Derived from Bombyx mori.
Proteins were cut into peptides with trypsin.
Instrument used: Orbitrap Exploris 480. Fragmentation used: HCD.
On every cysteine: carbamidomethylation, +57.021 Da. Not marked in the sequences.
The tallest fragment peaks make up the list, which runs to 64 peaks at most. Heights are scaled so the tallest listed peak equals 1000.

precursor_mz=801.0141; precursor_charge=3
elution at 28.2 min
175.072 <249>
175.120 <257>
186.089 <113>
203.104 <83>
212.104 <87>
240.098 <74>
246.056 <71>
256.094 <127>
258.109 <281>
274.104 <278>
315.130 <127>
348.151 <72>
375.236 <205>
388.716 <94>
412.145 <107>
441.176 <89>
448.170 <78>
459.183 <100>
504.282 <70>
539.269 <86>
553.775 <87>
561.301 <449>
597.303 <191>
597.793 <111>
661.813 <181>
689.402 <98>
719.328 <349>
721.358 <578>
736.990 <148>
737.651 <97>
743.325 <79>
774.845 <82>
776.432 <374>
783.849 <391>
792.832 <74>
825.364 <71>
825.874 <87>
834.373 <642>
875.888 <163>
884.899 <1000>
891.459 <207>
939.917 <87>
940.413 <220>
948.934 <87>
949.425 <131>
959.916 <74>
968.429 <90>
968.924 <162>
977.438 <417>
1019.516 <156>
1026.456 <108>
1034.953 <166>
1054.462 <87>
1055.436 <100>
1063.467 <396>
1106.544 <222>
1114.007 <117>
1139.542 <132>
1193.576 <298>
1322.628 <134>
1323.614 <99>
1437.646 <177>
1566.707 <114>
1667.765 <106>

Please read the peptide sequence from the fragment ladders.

Precursor: m/z 801.0141; charge: 3+; neutral mass: 2400.020 Da.

Stepping through the y ions from the C-terminus, beginning from water plus a proton (19.018):
y1 175.120: +156.102 = R
y3 375.236: +200.116 = a gap that could be L/I + S, or T + V
y4 504.282: +129.046 = E
y5 561.301: +57.019 = G
y6 689.402: +128.101 = K
y7 776.432: +87.030 = S
y8 891.459: +115.027 = D
y9 1019.516: +128.057 = Q
y10 1106.544: +87.028 = S
y11 1193.576: +87.032 = S
y12 1322.628: +129.052 = E
y13 1437.646: +115.018 = D
y14 1566.707: +129.061 = E
y15 1667.765: +101.058 = T
Remaining mass between the last y ion and MH+: 733.26 = residues left unassigned

b ions: N-terminus first, starting mass one proton (1.007):
b2 175.072: +174.065 = a gap consistent with S + S
b? 448.170: +273.098 = a gap that could be C(+57.02) + L/I, or S + W

Joining the ladders at b 448.170 and y 1667.765: 286.10 = residues left unassigned

Sequence with mass gaps: <174.065><273.098><286.10>TEDESSQDSKGE<200.116>R.

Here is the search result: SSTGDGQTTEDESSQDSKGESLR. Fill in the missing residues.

The gap of 174.065 is SS, calculated 174.064.
The gap of 273.098 is TGD, calculated 273.096.
The gap of 286.10 is GQT, calculated 286.128.
The gap of 200.116 is SL, calculated 200.116.
Total: 2400.016 Da calculated, 2400.020 Da from the precursor.

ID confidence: near certain
Peaks accounted for: 175.07 (b2), 175.12 (y1), 186.09 (int(GQ)), 203.10 (int(TT)), 256.09 (int(TGD-H2O)), 258.11 (b3-H2O), 274.10 (int(TGD)), 315.13 (b4-H2O), 375.24 (y3), 388.72 (y7 2+), 448.17 (b5), 504.28 (y4), 553.78 (y10 2+), 561.30 (y5), 597.30 (y11 2+), 661.81 (y12 2+), 689.40 (y6), 719.33 (y13 2+), 774.85 (y14-H2O 2+), 776.43 (y7), 783.85 (y14 2+), 825.36 (y15-H2O 2+), 825.87 (y15-NH3 2+), 834.37 (y15 2+), 875.89 (y16-H2O 2+), 884.90 (y16 2+), 891.46 (y8), 939.92 (y17-H2O 2+), 940.41 (y17-NH3 2+), 948.93 (y17 2+), 968.43 (y18-H2O 2+), 968.92 (y18-NH3 2+), 977.44 (y18 2+), 1019.52 (y9), 1034.95 (y19 2+), 1054.46 (y20-H2O 2+), 1063.47 (y20 2+), 1106.54 (y10), 1193.58 (y11), 1322.63 (y12), 1437.65 (y13), 1566.71 (y14), 1667.77 (y15)